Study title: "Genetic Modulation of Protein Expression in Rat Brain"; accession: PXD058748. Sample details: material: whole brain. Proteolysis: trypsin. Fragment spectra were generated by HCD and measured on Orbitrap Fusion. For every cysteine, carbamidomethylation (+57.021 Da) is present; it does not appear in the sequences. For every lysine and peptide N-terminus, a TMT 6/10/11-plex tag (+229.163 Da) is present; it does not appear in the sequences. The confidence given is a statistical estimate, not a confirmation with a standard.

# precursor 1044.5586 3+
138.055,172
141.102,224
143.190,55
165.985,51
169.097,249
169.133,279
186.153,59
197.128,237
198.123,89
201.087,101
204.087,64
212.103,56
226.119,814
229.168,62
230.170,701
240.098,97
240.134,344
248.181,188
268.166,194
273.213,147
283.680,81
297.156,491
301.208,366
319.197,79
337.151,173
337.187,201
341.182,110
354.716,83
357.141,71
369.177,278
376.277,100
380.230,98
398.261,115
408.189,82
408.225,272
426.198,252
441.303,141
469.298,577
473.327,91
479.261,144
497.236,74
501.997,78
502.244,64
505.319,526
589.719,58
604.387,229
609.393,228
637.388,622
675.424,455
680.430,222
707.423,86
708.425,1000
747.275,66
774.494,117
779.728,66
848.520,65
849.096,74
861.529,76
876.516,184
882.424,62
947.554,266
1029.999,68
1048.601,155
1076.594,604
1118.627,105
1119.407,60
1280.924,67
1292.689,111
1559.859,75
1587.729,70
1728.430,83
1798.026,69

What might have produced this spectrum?
APAPAAPAAEPQAEAPVASSEQSVAVKE [confident]

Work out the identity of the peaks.
int. PA-CO 141.102; int. PA 169.097; int. PV-CO 169.133; int. PV 197.128; int. PQ-CO 198.123; int. AE 201.087; int. PQ 226.119; tag ion 230.170; int. APA 240.134; int. APV 268.166; a1 273.213; int. PQA 297.156; b1 301.208; int. PAPA 337.187; int. PAAE 369.177; b2 398.261; int. PAPAA 408.225; int. AEPQ 426.198; a3 441.303; b3 469.298; int. PAAPAA 479.261; int. PQAEA 497.236; y2 505.319; y3 604.387; a5 609.393; b5 637.388; y4 675.424; a6 680.430; b6 708.425; y5 774.494; a8 848.520; y6 861.529; b8 876.516; b9 947.554; a10 1048.601; b10 1076.594; y8 1118.627; y10 1292.689; y13 1559.859

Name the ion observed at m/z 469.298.
m/z 469.298: b3, the first 3 residues (APA), charge 1+.

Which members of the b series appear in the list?
b1, b2, b3, b5, b6, b8, b9 and b10.

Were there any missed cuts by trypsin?
Cleavage was missed after K27, for a total of 1.

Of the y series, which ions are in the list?
y2, y3, y4, y5, y6, y8, y10 and y13.